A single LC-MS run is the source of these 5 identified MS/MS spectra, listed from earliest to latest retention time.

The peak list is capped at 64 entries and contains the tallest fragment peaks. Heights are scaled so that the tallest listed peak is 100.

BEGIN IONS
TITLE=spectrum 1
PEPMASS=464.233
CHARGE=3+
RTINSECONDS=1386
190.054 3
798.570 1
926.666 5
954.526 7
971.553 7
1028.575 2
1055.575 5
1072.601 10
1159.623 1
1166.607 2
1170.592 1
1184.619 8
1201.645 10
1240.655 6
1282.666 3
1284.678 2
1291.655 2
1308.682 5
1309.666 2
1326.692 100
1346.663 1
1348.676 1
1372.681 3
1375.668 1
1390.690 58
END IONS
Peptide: [Acetyl]-M[Oxidation]ETPSQRRATR [very likely, 90%]
Matched peaks: {"1390.690": "precursor+", "1072.601": "y9+", "1201.645": "y10+", "1184.619": "y10-NH3+", "971.553": "y8+", "954.526": "y8-NH3+", "1055.575": "y9-NH3+", "190.054": "b1+"}

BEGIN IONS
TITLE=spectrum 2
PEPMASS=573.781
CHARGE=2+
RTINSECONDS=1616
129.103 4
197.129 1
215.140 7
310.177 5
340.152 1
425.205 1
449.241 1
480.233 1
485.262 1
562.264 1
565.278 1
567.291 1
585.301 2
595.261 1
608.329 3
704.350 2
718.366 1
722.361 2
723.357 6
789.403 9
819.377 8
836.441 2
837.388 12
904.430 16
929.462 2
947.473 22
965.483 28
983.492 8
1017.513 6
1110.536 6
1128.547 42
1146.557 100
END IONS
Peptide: ELDARHDKY [near certain, 99%]
Matched peaks: {"1146.557": "precursor+", "965.483": "b8+", "947.473": "b8-H2O+", "904.430": "y7+", "837.388": "b7+", "789.403": "y6+", "819.377": "b7-H2O+", "215.140": "a2+", "1017.513": "y8+", "310.177": "y2+", "722.361": "b6+", "585.301": "b5+", "704.350": "b6-H2O+", "425.205": "y3+", "480.233": "int. DARH", "340.152": "b3-H2O+", "718.366": "y5+", "562.264": "y4+", "567.291": "b5-H2O+"}

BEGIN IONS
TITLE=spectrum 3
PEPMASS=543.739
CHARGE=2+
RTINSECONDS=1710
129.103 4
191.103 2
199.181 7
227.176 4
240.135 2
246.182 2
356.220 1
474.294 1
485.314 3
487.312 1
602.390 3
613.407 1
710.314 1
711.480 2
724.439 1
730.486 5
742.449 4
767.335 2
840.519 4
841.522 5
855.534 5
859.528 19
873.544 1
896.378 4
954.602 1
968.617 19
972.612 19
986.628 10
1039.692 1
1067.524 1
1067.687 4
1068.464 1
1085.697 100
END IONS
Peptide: SEHINEGETA [very likely, 90%]
Matched peaks: {"896.378": "b8+", "191.103": "y2+", "767.335": "b7+", "710.314": "b6+"}
Probably co-isolated: ILEKKVEKV [z=2] - b2+ 227.176, y2+ 246.182, b3+ 356.220, y4+ 474.294, y5+ 602.390, b6+ 711.480, y6+ 730.486, b7+ 840.519, y7+ 859.528, b8+ 968.617, y8+ 972.612

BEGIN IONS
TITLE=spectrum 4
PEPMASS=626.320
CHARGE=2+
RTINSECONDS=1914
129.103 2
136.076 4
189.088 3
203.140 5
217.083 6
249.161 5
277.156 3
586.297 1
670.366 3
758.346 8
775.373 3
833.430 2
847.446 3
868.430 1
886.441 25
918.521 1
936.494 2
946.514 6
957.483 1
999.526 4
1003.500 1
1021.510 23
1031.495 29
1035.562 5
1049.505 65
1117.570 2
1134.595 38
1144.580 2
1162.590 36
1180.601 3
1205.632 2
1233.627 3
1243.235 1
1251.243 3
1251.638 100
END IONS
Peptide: SEVNRGDKYIA [near certain, 99%]
Matched peaks: {"1251.638": "precursor+", "1049.505": "b9+", "1134.595": "a10+", "1162.590": "b10+", "1031.495": "b9-H2O+", "886.441": "b8+", "1021.510": "a9+", "758.346": "b7+", "217.083": "b2+", "203.140": "y2+", "1035.562": "y9+", "249.161": "int. YI-CO", "136.076": "Imm-Y", "189.088": "a2+", "277.156": "int. YI", "936.494": "y8+", "1144.580": "b10-H2O+", "586.297": "b5+", "868.430": "b8-H2O+"}

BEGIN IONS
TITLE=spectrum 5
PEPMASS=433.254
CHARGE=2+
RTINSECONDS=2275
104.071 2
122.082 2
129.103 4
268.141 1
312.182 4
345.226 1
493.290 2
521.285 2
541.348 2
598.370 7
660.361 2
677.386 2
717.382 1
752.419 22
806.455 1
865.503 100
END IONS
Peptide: [Gln->pyro-Glu]-QRGPVRGI [very likely, 90%]
Matched peaks: {"865.503": "precursor+", "598.370": "y6+", "677.386": "b6+", "493.290": "a5+", "541.348": "y5+", "660.361": "b6-NH3+", "521.285": "b5+", "268.141": "b2+", "717.382": "b7-NH3+", "345.226": "y3+"}

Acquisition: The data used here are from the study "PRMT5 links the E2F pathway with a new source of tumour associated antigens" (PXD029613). The biological material was derived from Homo sapiens. The sample: strain: HCT116; material: colon cancer cells. The spectra come from peptides that were not subjected to protease digestion. Spectra were acquired on Orbitrap Fusion Lumos.